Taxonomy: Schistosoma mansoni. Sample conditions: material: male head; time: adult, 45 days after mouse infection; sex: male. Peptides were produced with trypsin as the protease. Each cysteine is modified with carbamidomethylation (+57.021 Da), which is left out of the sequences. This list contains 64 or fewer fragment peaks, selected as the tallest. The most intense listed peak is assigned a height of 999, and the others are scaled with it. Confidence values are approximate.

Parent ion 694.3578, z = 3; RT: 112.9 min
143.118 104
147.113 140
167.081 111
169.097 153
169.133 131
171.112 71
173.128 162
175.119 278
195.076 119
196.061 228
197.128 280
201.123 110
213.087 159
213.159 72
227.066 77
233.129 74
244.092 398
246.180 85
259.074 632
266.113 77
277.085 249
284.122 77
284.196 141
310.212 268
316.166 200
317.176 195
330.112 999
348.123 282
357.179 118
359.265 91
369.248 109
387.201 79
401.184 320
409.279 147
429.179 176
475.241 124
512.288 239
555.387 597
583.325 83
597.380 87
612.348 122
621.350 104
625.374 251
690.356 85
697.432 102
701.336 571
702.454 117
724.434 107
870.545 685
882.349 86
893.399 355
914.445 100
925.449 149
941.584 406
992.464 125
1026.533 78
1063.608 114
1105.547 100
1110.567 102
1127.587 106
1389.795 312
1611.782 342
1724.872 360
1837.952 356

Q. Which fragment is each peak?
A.
  175.119 y1 +R
  475.241 y3 +WN
  701.336 y5 +PE
  914.445 y7 +NV
  1110.567 y9 +PV
  1611.782 y13
  1724.872 y14 +L
  1837.952 y15 +L
  244.092 b2 +DQ
  357.179 b3 +L
  227.066 b2-NH3

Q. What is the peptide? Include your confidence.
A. DQLLSEREPVNVPEWNR
Probability correct: 0.90

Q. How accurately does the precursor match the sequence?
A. Since the calculated m/z is 694.3519, the error works out to +8.5 ppm.

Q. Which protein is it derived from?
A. NADH dehydrogenase [ubiquinone] 1 beta subcomplex subunit 6 (G4VSL8), residues 73 to 89.

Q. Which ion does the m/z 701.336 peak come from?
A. m/z 701.336 is assigned as y5, that is, the last 5 residues (PEWNR), charge 1+.